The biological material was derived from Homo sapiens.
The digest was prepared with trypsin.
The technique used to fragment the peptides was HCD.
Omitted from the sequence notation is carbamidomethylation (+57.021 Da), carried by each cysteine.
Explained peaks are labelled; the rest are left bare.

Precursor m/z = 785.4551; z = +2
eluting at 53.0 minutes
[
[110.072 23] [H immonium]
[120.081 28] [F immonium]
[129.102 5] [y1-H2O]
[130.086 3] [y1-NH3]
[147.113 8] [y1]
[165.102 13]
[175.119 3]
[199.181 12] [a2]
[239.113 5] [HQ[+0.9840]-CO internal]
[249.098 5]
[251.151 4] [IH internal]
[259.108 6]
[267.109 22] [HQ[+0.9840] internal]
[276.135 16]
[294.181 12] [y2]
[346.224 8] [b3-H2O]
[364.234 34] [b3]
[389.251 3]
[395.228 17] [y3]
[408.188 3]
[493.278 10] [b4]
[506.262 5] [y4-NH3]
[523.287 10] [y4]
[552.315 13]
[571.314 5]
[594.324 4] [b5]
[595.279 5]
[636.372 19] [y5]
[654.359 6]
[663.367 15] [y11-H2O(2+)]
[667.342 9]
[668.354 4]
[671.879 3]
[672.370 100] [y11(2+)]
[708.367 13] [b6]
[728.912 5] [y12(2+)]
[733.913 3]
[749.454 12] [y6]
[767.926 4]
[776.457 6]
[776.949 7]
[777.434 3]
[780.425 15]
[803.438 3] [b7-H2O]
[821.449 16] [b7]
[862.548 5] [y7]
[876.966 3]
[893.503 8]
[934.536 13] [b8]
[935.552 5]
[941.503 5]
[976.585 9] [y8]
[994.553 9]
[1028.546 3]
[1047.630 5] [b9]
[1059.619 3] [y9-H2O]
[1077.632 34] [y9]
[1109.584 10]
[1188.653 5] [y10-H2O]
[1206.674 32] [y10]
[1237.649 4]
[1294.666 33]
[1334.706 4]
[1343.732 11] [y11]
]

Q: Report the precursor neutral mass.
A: By the relation M = (m/z − 1.00728) × 2, M is 1568.896 Da.

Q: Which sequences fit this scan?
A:
#1 LIHQ[+0.9840]TNLILQTFK (99%)

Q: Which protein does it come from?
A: Programmed cell death protein 10 (PDCD10, Q9BUL8), residues 197 to 209.

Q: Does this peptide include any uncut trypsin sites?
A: No missed cleavages.